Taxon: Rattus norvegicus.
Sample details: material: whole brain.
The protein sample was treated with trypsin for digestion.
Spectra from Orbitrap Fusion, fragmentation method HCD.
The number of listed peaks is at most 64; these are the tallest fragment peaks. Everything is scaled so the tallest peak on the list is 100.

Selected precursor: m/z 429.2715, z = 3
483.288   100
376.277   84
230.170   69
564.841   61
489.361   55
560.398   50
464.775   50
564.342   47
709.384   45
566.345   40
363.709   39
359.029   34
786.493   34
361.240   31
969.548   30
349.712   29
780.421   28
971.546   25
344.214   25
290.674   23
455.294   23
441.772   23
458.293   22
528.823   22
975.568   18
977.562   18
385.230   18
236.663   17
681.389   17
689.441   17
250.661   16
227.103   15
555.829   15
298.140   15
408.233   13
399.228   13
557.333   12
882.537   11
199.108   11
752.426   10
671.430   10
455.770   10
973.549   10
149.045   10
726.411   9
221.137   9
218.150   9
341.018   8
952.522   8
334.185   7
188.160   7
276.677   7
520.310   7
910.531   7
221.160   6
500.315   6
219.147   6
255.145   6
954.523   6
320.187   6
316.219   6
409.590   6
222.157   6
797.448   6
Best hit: (+229.16)-NRPEALK(+229.16)
Certainty: 0.99
Also possible: none
Modifications: a TMT 6/10/11-plex tag on the N-terminus and a TMT 6/10/11-plex tag on K7
Molecular formula: C51[13C]8H102N14[15N]2O15
Calculated mass: 1284.7920 Da
Matched intensity: 50%
Backbone bonds with an ion: 6 of 6
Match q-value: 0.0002
Fragment ions:
483.288   100 (b2-NH3)
376.277   84 (y1)
230.170   69 (tag ion)
564.841   61 (n/a)
489.361   55 (y2)
560.398   50 (y3)
464.775   50 (n/a)
564.342   47 (n/a)
709.384   45 (b4-NH3)
566.345   40 (n/a)
363.709   39 (b4(2+))
359.029   34 (n/a)
786.493   34 (y5)
361.240   31 (n/a)
969.548   30 (n/a)
349.712   29 (n/a)
780.421   28 (b5-NH3)
971.546   25 (n/a)
344.214   25 (b1)
290.674   23 (b3-NH3(2+))
455.294   23 (n/a)
441.772   23 (n/a)
458.293   22 (n/a)
528.823   22 (n/a)
975.568   18 (n/a)
977.562   18 (n/a)
385.230   18 (n/a)
236.663   17 (n/a)
681.389   17 (n/a)
689.441   17 (y4)
250.661   16 (b2(2+))
227.103   15 (internal-PE)
555.829   15 (n/a)
298.140   15 (internal-PEA)
408.233   13 (n/a)
399.228   13 (b5(2+))
557.333   12 (n/a)
882.537   11 (a6)
199.108   11 (internal-PE-CO)
752.426   10 (n/a)
671.430   10 (y4-H2O)
455.770   10 (b6(2+))
973.549   10 (n/a)
149.045   10 (n/a)
726.411   9 (b4)
221.137   9 (n/a)
218.150   9 (n/a)
341.018   8 (n/a)
952.522   8 (n/a)
334.185   7 (n/a)
188.160   7 (n/a)
276.677   7 (n/a)
520.310   7 (n/a)
910.531   7 (b6)
221.160   6 (n/a)
500.315   6 (b2)
219.147   6 (n/a)
255.145   6 (n/a)
954.523   6 (n/a)
320.187   6 (n/a)
316.219   6 (a1)
409.590   6 (n/a)
222.157   6 (n/a)
797.448   6 (b5)